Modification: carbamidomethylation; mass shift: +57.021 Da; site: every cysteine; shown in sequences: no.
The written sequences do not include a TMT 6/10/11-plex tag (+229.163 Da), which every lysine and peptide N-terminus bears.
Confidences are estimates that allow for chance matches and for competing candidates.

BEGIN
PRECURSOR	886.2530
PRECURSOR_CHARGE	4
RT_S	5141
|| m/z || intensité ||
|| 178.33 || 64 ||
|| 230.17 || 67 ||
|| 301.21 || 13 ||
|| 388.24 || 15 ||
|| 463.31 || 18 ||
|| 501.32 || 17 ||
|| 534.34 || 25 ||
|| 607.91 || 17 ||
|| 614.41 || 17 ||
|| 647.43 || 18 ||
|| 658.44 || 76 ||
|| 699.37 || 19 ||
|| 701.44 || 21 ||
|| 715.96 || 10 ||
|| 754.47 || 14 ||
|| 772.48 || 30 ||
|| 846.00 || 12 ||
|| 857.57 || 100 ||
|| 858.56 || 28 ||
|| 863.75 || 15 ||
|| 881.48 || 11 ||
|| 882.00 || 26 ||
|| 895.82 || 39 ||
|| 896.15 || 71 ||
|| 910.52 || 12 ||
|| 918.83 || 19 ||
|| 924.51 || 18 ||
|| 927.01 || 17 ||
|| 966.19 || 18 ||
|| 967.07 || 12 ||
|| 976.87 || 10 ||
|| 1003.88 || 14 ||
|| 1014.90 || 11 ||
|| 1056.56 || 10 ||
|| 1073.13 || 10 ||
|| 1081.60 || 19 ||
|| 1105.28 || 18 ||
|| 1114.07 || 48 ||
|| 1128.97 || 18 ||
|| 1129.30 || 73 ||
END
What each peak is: y6 857.57; y8++ 658.44; b20+++ 13C 896.15; cleaved tag 230.17; b18++ 1114.07; b20+++ 895.82; b6 772.48; precursor-NH3++++ 882.00; y3 534.34; b5 701.44; b11++ 699.37; y4 647.43; y2 463.31; b3 501.32; y7++ 607.91; b4 614.41; b2 388.24; b6-H2O 754.47; b1 301.21; y13++ 967.07; y12++ 910.52; y11++ 846.00; y9++ 715.96; b17++ 1056.56; y22+++ 976.87; y15++ 1073.13
What it could be:
1. ASLLSAPPCRDIVIEMEDTKPLLASK (prob. 0.99)
Modifications: only the fixed ones
Molecular formula: C148[13C]12H272N35[15N]3O46S2
Explained intensity: 68%
Bonds covered: 17 of 25
Protein's organism: Homo sapiens

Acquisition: Taxonomy: Homo sapiens. The sample: material: cultured cells. The digestion used trypsin. Instrument = Orbitrap Fusion Lumos; fragmentation = HCD.